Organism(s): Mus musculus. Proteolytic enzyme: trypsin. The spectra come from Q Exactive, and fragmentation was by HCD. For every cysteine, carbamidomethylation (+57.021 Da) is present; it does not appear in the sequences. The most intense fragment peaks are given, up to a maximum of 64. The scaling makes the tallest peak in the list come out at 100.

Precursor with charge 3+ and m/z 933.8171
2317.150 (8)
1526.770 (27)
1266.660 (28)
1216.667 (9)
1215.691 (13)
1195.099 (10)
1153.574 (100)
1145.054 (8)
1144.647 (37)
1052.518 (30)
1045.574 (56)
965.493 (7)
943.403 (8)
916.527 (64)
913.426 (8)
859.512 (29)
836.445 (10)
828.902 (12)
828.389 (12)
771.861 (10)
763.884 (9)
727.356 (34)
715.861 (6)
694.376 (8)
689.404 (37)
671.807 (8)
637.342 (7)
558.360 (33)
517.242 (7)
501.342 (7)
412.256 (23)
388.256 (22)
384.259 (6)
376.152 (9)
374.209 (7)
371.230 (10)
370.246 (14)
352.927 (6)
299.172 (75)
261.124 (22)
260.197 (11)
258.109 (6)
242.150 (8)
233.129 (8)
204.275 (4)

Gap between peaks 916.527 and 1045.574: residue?
Delta = 129.047; match: glutamate (E) (residue mass 129.043).

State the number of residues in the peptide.
The peptide has 27 residues.

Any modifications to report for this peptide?
No, there is none to report.

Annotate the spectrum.
260.197 (y2) | 388.256 (y3) | 501.342 (y4) | 558.360 (y5) | 689.404 (y6) | 859.512 (y8) | 916.527 (y9) | 1045.574 (y10) | 1144.647 (y11) | 1215.691 (y12) | 1145.054 (y22²⁺) | 299.172 (b3) | 412.256 (b4) | 727.356 (b14²⁺) | 828.389 (b16²⁺) | 370.246 (y3-H2O) | 371.230 (y3-NH3) | 384.259 (a4) | 242.150 (int QI) | 258.109 (int QE)

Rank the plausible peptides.
LGQIVADAGHSFQEMAVEGGIMGIQIK [99%]